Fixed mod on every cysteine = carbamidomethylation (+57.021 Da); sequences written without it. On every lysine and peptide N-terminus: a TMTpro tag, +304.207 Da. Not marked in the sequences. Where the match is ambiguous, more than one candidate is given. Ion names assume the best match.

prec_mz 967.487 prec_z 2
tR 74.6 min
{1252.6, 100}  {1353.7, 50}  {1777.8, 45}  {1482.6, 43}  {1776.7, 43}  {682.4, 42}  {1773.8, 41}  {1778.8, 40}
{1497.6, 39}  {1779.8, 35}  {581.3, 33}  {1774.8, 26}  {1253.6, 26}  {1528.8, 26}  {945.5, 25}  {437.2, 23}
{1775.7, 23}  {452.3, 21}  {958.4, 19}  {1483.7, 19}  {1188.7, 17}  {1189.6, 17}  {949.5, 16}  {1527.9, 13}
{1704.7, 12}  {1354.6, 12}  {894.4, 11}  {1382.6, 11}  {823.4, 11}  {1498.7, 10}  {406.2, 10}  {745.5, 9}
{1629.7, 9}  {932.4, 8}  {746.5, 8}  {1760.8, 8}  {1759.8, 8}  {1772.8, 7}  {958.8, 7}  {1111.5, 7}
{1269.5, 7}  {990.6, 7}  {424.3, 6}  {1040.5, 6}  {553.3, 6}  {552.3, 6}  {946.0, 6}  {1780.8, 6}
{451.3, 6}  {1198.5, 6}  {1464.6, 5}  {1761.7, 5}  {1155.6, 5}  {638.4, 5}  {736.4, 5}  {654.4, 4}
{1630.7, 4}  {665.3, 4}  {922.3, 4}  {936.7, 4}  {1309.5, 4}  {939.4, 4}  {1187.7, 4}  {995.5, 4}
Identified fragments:
- 437.2: y3 +VYR
- 552.3: y4 +D
- 665.3: y5 +L
- 736.4: y6 +A
- 823.4: y7 +S
- 894.4: y8 +A
- 995.5: y9 +T
- 1155.6: y10 +C
- 1252.6: y11 +P
- 1353.7: y12 +T
- 1482.6: y13 +E
- 452.3: b1 +F
- 581.3: b2 +E
- 682.4: b3 +T
- 939.4: b5 +PC
- 1040.5: b6 +T
- 1111.5: b7 +A
- 1198.5: b8 +S
- 1269.5: b9 +A
- 1382.6: b10 +L
- 1497.6: b11 +D
- 1759.8: b13 +VY
- 1464.6: y13-H2O
- 424.3: a1
- 553.3: a2
- 654.4: a3
- 958.4: precursor-H2O 2+
- 1253.6: y11 isotope
- 1354.6: y12 isotope
- 1483.7: y13 isotope
- 1498.7: b11 isotope
- 1760.8: b13 isotope
Top candidate: FETPCTASALDVYR
Certainty: confident, 99%
Other candidates: none close
Mods: only the fixed ones; Theoretical neutral mass: 1932.9576 Da; Matched intensity: 53%; Cleavages seen: 12 of 13; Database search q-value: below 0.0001; Organism: Streptomyces formicae

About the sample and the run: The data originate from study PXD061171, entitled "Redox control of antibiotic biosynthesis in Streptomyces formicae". Sample from Streptomyces formicae. Sample conditions: material: whole-cell biomass; medium: SFM agar; time: 5 days growth. The digest was prepared with trypsin. Data were collected with CID fragmentation on Orbitrap Eclipse. Fragment m/z values are accurate only to about 0.5.